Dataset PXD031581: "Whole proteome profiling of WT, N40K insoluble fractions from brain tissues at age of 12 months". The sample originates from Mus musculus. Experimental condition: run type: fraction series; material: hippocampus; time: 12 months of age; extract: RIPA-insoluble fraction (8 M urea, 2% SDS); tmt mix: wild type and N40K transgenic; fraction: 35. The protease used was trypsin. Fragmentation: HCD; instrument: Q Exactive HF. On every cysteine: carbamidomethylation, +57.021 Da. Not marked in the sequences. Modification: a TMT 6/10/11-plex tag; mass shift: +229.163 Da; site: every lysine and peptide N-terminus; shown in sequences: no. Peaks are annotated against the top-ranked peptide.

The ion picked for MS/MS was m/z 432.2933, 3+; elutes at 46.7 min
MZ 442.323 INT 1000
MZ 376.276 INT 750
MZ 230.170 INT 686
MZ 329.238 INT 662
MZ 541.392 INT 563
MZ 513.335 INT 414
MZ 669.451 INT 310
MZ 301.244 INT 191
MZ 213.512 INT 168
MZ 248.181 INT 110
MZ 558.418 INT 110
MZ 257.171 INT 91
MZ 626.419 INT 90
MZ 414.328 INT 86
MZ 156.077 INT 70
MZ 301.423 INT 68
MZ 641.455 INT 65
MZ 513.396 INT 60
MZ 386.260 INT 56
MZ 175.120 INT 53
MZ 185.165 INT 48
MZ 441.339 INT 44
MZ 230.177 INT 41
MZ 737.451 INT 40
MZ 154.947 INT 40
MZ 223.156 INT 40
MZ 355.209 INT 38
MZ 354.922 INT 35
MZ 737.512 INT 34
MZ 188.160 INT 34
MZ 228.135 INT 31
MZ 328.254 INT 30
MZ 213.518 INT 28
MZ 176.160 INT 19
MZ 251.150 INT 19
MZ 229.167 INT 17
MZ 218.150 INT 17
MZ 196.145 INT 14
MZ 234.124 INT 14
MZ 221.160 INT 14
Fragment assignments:
m/z 223.156: int(LH-CO)
m/z 228.135: int(VQ)
m/z 230.170: tag ion
m/z 251.150: int(LH)
m/z 257.171: y2²⁺
m/z 301.244: a1
m/z 329.238: b1
m/z 376.276: y1
m/z 414.328: a2
m/z 442.323: b2
m/z 513.335: y2
m/z 513.396: a3
m/z 541.392: b3
m/z 626.419: y3
m/z 641.455: a4
m/z 669.451: b4
m/z 737.451: y4-NH3
Candidate peptides:
  VIVQLHK (99%)
Chemical formula: C55[13C]8H109N13[15N]2O13
Explained intensity: 82%
Precursor neutral mass: 1293.858 Da